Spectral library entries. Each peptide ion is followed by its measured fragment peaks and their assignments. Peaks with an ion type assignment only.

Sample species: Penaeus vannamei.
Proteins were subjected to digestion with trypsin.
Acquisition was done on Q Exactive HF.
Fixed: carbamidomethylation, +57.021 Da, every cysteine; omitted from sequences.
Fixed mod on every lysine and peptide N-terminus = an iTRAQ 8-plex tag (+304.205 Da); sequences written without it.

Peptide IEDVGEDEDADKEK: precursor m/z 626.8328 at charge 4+
102.055|0.23(E immonium) 305.209|0.53(tag ion) 418.294|0.39(b1) 451.314|0.90(y1)
506.834|0.18(y3^2) 547.339|0.18(b2) 580.360|0.20(y2) 599.863|0.23(y5^2)
657.378|0.18(y6^2) 662.362|1.00(b3) 761.431|0.23(b4) 779.410|0.20(y8^2)
Confidence: 99%

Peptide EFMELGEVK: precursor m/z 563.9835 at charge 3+
102.055|0.26(E immonium) 104.053|0.17(M immonium) 171.112|0.05(internal LG) 187.071|0.17(internal GE)
261.091|0.06(internal ME) 275.695|0.08(y2^2) 300.155|0.06(internal ELG) 305.209|0.18(tag ion)
434.252|0.33(b1) 451.315|1.00(y1) 550.384|0.32(y2) 553.324|0.06(a2)
581.322|0.41(b2) 679.424|0.05(y3) 684.363|0.07(a3) 712.362|0.32(b3)
736.447|0.30(y4) 813.413|0.08(a4) 841.404|0.70(b4) 954.488|0.08(b5)
1011.504|0.13(b6) 1140.549|0.12(b7)
Confidence: 99%